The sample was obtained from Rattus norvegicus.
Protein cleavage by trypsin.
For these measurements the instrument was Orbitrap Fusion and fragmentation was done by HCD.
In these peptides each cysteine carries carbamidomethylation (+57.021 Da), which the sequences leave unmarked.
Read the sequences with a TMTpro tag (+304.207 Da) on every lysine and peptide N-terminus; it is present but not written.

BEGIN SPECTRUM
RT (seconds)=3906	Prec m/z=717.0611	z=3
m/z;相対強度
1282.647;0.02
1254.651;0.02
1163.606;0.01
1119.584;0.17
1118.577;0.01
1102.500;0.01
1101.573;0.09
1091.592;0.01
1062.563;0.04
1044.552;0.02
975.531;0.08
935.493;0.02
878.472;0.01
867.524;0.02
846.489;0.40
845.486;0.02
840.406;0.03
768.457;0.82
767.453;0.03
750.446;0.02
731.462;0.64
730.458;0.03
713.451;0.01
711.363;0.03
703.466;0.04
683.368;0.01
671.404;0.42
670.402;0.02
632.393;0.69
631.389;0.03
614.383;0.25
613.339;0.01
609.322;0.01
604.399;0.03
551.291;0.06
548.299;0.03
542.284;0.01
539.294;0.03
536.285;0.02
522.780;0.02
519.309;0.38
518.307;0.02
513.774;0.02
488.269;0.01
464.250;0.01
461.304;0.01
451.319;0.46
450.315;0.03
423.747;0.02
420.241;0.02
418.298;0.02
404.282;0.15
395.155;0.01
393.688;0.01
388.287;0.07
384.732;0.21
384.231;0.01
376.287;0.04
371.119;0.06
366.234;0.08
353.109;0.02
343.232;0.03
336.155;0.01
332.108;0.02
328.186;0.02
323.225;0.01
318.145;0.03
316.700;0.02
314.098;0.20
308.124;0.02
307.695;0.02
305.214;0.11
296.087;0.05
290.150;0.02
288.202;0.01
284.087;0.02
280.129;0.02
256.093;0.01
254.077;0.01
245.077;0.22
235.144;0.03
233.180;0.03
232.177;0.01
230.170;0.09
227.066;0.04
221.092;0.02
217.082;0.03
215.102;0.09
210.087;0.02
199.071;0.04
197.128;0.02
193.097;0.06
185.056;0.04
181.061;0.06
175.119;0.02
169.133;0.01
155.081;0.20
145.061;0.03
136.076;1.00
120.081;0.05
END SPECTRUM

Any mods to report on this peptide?
No, there is none to report.

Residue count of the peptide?
14 residues.

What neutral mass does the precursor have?
Subtract 1.00728 from the m/z and multiply the result by 3: 2148.161 Da.

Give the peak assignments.
y1 +K 451.319; y2 +Y 614.383; y2++ 307.695; y3 +G 671.404; y4 +P 768.457; y4++ 384.732; y5 +V 867.524; b1 +V 404.282; b2 +D 519.309; b3 +L 632.393; b4 +V 731.462; b5 +D 846.489; b6 +E 975.531; b7 +S 1062.563; b8 +G 1119.584; b9 +Y 1282.647; y4-H2O 750.446; b4-H2O 713.451; b7-H2O 1044.552; b8-H2O 1101.573; a1 376.287; a3 604.399; a4 703.466; a8 1091.592; a9 1254.651; SG internal 145.061; PG internal 155.081; VP-CO internal 169.133; GY-CO internal 193.097; VP internal 197.128; ES-H2O internal 199.071; VD internal 215.102; ES internal 217.082; GY internal 221.092; DE-H2O internal 227.066; DE internal 245.077; SGY internal 308.124; DES-H2O internal 314.098; PGY internal 318.145; DLV internal 328.186; DES internal 332.108; Imm-Y 136.076; cleaved tag 305.214

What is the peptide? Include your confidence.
{"VDLVDESGYVPGYK": "high"}